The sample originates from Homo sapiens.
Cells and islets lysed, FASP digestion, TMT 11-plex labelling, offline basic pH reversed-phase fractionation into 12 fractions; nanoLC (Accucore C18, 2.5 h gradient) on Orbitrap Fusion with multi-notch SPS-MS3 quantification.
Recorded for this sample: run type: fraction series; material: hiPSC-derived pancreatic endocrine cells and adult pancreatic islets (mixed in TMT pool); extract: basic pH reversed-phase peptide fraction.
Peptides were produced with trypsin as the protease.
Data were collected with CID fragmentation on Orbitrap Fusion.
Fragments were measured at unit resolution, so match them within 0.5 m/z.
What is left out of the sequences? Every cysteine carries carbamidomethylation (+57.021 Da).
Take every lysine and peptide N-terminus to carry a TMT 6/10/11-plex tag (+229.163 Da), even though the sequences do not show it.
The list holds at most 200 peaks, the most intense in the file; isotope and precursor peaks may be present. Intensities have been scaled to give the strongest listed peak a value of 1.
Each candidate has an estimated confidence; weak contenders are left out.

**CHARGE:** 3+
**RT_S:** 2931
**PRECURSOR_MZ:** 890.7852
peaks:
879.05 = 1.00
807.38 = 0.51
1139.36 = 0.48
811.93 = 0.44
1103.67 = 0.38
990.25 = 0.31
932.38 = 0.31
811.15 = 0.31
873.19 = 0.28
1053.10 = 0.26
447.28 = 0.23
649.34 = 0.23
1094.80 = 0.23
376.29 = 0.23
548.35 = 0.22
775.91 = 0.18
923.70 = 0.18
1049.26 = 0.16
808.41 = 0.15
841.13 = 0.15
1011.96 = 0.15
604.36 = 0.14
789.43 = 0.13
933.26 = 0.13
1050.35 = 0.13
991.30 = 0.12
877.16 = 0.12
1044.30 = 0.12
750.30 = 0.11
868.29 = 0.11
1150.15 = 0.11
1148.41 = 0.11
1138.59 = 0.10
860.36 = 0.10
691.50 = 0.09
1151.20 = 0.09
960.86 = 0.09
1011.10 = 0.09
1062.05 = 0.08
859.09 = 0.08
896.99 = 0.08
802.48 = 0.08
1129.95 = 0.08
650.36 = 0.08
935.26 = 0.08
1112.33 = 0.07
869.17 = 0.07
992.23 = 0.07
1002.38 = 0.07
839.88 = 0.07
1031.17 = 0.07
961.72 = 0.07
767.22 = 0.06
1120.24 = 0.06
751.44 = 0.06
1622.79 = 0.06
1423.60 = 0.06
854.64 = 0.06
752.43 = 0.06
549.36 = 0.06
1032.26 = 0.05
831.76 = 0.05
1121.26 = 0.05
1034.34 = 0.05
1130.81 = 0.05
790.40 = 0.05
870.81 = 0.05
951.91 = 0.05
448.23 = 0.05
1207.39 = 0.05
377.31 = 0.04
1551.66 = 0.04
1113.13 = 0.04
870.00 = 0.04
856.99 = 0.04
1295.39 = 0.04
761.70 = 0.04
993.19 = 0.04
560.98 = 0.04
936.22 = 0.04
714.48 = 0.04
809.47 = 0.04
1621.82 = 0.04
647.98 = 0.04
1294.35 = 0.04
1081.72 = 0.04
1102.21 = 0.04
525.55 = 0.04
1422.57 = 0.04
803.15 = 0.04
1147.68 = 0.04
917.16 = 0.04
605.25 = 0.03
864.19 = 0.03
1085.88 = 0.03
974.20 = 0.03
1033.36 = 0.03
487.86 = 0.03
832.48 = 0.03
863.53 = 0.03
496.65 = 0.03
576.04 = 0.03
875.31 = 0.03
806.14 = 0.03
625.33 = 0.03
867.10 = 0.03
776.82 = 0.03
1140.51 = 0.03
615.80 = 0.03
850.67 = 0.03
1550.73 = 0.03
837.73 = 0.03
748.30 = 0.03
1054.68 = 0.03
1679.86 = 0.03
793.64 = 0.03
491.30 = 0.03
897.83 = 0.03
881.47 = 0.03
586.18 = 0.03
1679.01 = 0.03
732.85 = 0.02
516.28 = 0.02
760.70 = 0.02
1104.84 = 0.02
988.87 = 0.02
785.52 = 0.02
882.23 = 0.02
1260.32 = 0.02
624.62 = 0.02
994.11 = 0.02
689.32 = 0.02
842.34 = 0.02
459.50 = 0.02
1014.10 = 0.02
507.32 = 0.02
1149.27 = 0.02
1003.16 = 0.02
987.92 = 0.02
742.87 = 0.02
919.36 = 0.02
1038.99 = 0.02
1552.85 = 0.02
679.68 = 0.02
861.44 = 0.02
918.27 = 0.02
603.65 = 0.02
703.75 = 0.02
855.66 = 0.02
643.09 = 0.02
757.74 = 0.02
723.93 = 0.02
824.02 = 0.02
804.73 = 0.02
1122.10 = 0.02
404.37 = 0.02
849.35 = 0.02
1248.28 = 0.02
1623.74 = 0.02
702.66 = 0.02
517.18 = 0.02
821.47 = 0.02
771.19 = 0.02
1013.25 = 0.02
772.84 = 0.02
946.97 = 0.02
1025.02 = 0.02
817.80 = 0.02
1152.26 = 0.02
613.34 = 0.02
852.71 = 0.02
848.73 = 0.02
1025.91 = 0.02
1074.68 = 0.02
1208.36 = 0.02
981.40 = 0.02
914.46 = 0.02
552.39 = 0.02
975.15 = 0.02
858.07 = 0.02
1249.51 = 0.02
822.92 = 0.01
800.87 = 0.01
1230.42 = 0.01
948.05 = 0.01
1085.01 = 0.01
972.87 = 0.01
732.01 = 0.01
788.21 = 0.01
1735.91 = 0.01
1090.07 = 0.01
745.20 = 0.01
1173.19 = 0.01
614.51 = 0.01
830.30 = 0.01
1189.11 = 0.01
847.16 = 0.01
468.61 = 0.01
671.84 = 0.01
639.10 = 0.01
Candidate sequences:
1) SSSISGEICGSQQAGGGAGTTTAK (confidence 99%)
Molecular formula: C102[13C]8H186N30[15N]2O42S | Calculated monoisotopic mass: 2669.3332 Da | Mass error: +0.2 ppm | Intensity explained: 43% | Bonds covered: 18 of 23 | Protein: Regulating synaptic membrane exocytosis protein 3 (RIMS3, Q9UJD0) | Precursor neutral mass: 2669.334 Da | Residues the ladder does not order: S1-S3, C9-G10, S11-Q12
Peak assignments:
376.29	y1 or a2
447.28	y2
448.23	y2 isotope
491.30	b3
548.35	y3
549.36	y3 isotope
604.36	b4
605.25	b4 isotope
649.34	y4
650.36	y4 isotope
691.50	b5
748.30	b6
750.30	y5
751.44	y5 isotope
775.91	b13 2+
789.43	y6-H2O
802.48	b14-H2O 2+
807.38	y6
808.41	y6 isotope
811.15	b14 2+
841.13	y16 2+
860.36	y7-H2O or b7-NH3
868.29	b16 2+
877.16	b7
896.99	b17 2+
932.38	b18 2+
960.86	b19 2+
990.25	y19 2+ or b8
1011.96	b20 2+
1053.10	b21-H2O 2+
1062.05	b21 2+
1103.67	b22-H2O 2+
1139.36	b23-H2O 2+
1148.41	b23 2+
1207.39	b10
1208.36	b10 isotope
1422.57	b12
1550.73	b13
1621.82	b14